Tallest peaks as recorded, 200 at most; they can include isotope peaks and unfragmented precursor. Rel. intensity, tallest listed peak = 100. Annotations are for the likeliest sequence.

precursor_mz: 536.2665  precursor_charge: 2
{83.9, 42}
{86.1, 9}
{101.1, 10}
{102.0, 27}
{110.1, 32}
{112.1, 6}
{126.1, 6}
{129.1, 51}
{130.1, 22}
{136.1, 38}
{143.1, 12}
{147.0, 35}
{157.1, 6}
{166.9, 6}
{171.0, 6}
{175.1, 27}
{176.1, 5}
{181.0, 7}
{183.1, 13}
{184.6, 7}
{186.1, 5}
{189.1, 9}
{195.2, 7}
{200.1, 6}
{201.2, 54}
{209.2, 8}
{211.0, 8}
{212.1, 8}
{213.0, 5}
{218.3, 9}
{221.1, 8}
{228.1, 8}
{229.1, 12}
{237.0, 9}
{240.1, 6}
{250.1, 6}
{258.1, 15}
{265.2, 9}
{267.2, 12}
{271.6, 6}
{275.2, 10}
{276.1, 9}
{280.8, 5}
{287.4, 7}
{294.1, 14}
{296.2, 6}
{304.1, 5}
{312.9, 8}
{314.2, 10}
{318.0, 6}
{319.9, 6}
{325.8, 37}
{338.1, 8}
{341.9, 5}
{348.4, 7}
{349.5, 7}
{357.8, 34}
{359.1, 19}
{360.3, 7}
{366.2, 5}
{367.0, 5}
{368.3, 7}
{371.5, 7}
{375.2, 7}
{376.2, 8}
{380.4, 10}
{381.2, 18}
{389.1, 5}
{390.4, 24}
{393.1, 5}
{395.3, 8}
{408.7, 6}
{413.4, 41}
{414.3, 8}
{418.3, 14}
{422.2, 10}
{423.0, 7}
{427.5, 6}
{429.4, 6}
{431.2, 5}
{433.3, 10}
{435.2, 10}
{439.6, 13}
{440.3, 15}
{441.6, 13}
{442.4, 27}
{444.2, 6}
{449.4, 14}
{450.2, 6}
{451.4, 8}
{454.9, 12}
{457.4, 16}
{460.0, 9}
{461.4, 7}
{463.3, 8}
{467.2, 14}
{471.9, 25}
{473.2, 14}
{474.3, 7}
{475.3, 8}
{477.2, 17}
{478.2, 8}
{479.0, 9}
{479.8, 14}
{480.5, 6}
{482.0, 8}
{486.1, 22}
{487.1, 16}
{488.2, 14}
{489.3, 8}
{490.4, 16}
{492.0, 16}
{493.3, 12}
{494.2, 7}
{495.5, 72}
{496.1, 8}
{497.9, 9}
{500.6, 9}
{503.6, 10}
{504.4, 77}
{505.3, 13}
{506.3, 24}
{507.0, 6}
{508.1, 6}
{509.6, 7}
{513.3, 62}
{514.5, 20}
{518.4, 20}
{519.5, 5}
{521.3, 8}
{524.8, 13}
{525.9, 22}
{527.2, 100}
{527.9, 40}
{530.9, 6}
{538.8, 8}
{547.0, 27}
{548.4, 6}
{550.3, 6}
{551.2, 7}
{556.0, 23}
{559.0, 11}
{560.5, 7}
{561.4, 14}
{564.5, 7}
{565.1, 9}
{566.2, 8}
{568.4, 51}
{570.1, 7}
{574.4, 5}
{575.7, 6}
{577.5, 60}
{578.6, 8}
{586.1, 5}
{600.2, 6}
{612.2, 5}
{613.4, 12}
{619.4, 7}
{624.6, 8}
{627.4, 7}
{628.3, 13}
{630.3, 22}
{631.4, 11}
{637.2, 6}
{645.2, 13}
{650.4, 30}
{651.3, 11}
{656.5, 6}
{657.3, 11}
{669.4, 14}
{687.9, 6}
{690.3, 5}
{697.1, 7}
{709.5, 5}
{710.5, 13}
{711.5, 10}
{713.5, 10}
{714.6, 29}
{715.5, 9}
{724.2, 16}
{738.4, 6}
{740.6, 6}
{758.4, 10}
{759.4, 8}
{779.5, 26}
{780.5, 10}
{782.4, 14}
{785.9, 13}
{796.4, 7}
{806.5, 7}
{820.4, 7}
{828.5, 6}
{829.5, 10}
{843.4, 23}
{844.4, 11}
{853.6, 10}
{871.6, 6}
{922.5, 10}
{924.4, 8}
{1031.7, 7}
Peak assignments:
* 86.1 = Imm-L/I
* 110.1 = Imm-H
* 175.1 = y1
* 201.2 = a2
* 229.1 = b2
* 357.8 = y6^2+
* 495.5 = b4
* 506.3 = y4
* 527.2 = precursor-H2O^2+
* 548.4 = b5-H2O
* 577.5 = y5
* 578.6 = y5 iso1
* 713.5 = b6
* 714.6 = y6
* 715.5 = y6 iso1
* 843.4 = y7
* 844.4 = y7 iso1
Best match: EVEHAM[Oxidation]AIR - near certain
Modified residues: oxidation on M6
Elemental formula: C44H74N14O15S
Calculated mass: 1070.5179 Da
Precursor mass error: +0.5 ppm
Bond coverage: 6 of 8
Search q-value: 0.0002
Protein: NADH:ubiquinone reductase (non-electrogenic) (TGME49_288830, S8EWS1)
Organism: Toxoplasma gondii
Residues whose order the peaks leave open: E1-V2, A7-I8

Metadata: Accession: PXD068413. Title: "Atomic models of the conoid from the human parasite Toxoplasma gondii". Species: Toxoplasma gondii. The digestion used trypsin. Tandem mass spectra were obtained on Orbitrap Eclipse. Expect fragment mass errors of up to 0.5 m/z.